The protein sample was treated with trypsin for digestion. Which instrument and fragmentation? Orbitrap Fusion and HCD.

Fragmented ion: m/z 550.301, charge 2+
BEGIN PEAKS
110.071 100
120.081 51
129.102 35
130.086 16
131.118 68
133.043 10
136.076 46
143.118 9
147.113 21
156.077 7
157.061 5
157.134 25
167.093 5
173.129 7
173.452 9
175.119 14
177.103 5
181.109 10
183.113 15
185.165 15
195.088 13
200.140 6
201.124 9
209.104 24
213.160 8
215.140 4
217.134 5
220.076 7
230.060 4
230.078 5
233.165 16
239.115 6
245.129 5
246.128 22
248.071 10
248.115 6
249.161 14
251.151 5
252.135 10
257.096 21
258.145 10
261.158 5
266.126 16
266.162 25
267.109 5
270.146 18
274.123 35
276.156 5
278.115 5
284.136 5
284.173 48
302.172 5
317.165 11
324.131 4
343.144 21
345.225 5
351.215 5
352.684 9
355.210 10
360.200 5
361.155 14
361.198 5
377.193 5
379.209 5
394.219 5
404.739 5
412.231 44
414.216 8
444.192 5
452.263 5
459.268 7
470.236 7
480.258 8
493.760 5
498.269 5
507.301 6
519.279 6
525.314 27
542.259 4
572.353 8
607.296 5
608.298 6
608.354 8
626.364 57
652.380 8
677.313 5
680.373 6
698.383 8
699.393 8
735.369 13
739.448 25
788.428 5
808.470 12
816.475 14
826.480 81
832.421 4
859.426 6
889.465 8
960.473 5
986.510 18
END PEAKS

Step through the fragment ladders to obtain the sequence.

The 2+ precursor at m/z 550.301 corresponds to a neutral mass of 1098.587 Da.

Here is the y series, read from the C-terminus and starting from water plus a proton (19.018):
y1 147.113: +128.095 = K
y2 284.173: +137.060 = H
y3 355.210: +71.037 = A
y4 412.231: +57.021 = G
y5 525.314: +113.083 = L/I
y6 626.364: +101.050 = T
y7 739.448: +113.084 = L/I
y8 826.480: +87.032 = S
y9 986.510: +160.030 = C(+57.02)
MH+ minus the last y ion: 113.08 = L/I

b series, read from the N-terminus, starting from a proton (1.007):
b2 274.123: +273.116 = a gap (could be C(+57.02) + L/I, or S + W, in either order)
b3 361.155: +87.032 = S

LC(cam)SITIGAHK matches; calculated mass 1098.586 Da. Telling L from I takes more than these masses.

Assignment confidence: 99%
Ion assignments:
| m/z | ion |
|---|---|
| 147.11 | y1 |
| 284.17 | y2 |
| 355.21 | y3 |
| 412.23 | y4 |
| 525.31 | y5 |
| 626.36 | y6 |
| 739.45 | y7 |
| 826.48 | y8 |
| 986.51 | y9 |
| 493.76 | y9^2 |
| 274.12 | b2 |
| 361.16 | b3 |
| 129.10 | y1-H2O |
| 130.09 | y1-NH3 |
| 266.16 | y2-H2O |
| 394.22 | y4-H2O |
| 608.35 | y6-H2O |
| 808.47 | y8-H2O |
| 404.74 | y8-H2O^2 |
| 343.14 | b3-H2O |
| 246.13 | a2 |
| 173.13 | internal SI-CO |
| 181.11 | internal AH-CO |
| 183.11 | internal SI-H2O |
| 201.12 | internal SI |
| 209.10 | internal AH |
| 215.14 | internal IT |
| 220.08 | internal C(cam)S-CO |
| 230.06 | internal C(cam)S-H2O |
| 248.07 | internal C(cam)S |
| 266.13 | internal GAH |
| 302.17 | internal SIT |
| 379.21 | internal IGAH |
| 110.07 | Imm-H |
| 133.04 | Imm-C(cam) |